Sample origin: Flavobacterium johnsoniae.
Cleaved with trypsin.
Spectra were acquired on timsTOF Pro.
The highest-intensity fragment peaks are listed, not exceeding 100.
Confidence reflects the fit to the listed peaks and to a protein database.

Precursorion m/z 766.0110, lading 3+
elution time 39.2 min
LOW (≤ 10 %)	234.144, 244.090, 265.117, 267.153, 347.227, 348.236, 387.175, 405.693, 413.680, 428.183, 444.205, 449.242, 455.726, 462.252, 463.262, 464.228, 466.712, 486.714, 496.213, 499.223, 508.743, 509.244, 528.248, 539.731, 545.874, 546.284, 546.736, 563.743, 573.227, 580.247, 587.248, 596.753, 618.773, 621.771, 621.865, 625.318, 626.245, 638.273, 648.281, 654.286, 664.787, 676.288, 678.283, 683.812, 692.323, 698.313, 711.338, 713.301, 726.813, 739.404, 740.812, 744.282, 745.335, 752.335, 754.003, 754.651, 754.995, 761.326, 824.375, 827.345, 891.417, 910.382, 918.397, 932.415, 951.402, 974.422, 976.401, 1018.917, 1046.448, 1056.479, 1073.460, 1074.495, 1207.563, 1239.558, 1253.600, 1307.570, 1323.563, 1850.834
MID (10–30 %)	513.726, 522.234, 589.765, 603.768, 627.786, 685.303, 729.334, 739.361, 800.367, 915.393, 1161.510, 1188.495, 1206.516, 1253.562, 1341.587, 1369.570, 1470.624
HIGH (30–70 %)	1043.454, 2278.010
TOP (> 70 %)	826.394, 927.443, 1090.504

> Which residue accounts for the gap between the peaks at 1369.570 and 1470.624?
The gap is 101.054, which matches threonine (T), residue mass 101.048.

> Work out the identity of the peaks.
[(234.144, "y2 +SK"), (347.227, "y3 +L"), (462.252, "y4 +D"), (625.318, "y5 +Y"), (739.361, "y6 +N"), (826.394, "y7 +S"), (927.443, "y8 +T"), (464.228, "y8++"), (1090.504, "y9 +Y"), (1253.562, "y10 +Y"), (729.334, "b7"), (800.367, "b8 +A"), (915.393, "b9 +D"), (1043.454, "b10 +Q"), (522.234, "b10++"), (1206.516, "b11 +Y"), (603.768, "b11++"), (1369.570, "b12 +Y"), (685.303, "b12++"), (1470.624, "b13 +T"), (618.773, "y10-NH3++"), (1188.495, "b11-H2O"), (676.288, "b12-H2O++"), (726.813, "b13-H2O++"), (827.345, "b15-H2O++"), (1341.587, "a12"), (244.090, "internal DQ"), (265.117, "internal YT"), (428.183, "internal YYT")]

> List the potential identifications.
GYAQHTAADQYYTSNYDLSK, 99%